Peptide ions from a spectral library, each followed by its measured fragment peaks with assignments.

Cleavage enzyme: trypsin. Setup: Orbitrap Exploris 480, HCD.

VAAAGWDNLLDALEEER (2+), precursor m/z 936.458
120.081 | 7,
159.091 | 4 (immonium W),
166.053 | 8,
171.113 | 8 (b2),
175.119 | 4 (y1),
197.128 | 3,
199.108 | 6,
242.150 | 14 (b3),
263.105 | 100,
285.155 | 3,
304.163 | 3 (y2),
342.209 | 3,
362.174 | 6,
370.209 | 3 (b5),
510.292 | 3,
562.240 | 5 (y4),
675.327 | 4 (y5),
700.343 | 18,
746.367 | 8 (y6),
815.373 | 7,
861.390 | 12 (y7),
928.458 | 7,
974.477 | 16 (y8),
1041.543 | 7,
1087.550 | 5 (y9),
1088.568 | 3,
1154.615 | 6,
1162.547 | 4,
1163.576 | 3,
1201.611 | 8 (y10),
1247.585 | 3,
1264.602 | 3,
1316.631 | 14 (y11),
1363.652 | 9,
1364.675 | 6,
1502.714 | 6 (y12),
1510.718 | 9,
1559.736 | 10 (y13),
1591.776 | 3,
1609.807 | 14
Chance of being right: 0.99

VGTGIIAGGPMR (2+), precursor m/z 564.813
101.071 | 8,
110.071 | 11,
129.102 | 11 (a2),
130.086 | 8,
136.075 | 69,
147.112 | 9,
157.097 | 10 (b2),
173.128 | 10,
174.087 | 7,
175.119 | 10 (y1),
214.118 | 14,
235.143 | 19,
249.159 | 41,
272.160 | 7 (internal TGI),
277.154 | 18,
297.118 | 15,
297.156 | 8 (b4-H2O),
301.186 | 9,
315.165 | 8 (b4),
329.181 | 12 (internal GTGI),
382.244 | 8,
396.188 | 6,
400.255 | 19 (a5),
410.238 | 11 (b5-H2O),
428.248 | 10 (b5),
460.233 | 6 (y4),
506.265 | 8,
517.253 | 43 (y5),
555.323 | 12,
588.291 | 68 (y6),
616.375 | 17,
643.321 | 9,
701.374 | 100 (y7),
715.445 | 18,
814.490 | 17,
839.894 | 8,
840.394 | 8,
871.480 | 23 (y9),
928.469 | 8,
1029.545 | 14 (y11)
Chance of being right: 0.99